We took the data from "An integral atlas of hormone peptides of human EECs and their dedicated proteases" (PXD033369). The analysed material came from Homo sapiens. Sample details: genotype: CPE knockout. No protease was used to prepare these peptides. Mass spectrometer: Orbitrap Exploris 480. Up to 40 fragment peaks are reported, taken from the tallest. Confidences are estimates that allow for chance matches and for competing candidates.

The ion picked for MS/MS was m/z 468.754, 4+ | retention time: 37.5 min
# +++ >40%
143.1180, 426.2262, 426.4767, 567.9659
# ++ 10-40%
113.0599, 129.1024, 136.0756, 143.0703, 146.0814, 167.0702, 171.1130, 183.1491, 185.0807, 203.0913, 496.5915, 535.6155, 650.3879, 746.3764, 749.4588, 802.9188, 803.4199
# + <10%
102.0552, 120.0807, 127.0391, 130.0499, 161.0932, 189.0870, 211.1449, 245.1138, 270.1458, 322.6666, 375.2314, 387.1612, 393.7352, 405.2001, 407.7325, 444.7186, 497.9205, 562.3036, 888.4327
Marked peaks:
- y3, 405.2001
- y7, 888.4327
- y7(2+), 444.7186
- y12(2+), 746.3764
- y12(3+), 497.9205
- y13(2+), 802.9188
- y13(3+), 535.6155
- y14(3+), 567.9659
- y14(4+), 426.2262
- b2, 171.1130
- y1-H2O, 130.0499
- y5-H2O(2+), 322.6666
- a2, 143.1180
- int(LP-CO), 183.1491
- int(LP), 211.1449
- imm. E, 102.0552
- imm. Y, 136.0756
- y14(4+) M+1, 426.4767
- y13(2+) M+1, 803.4199
Leading candidate: GLPLQVRGYPEEKKEE - highly likely
PTMs: none
Molecular formula: C83H134N22O27
Monoisotopic mass: 1870.9789 Da
Bond coverage: 5 of 15
Species: Homo sapiens
Measured neutral mass: 1870.987 Da
Stretches of unproven order: G1-L2, Q5-Y9, P10-K13, K14-E16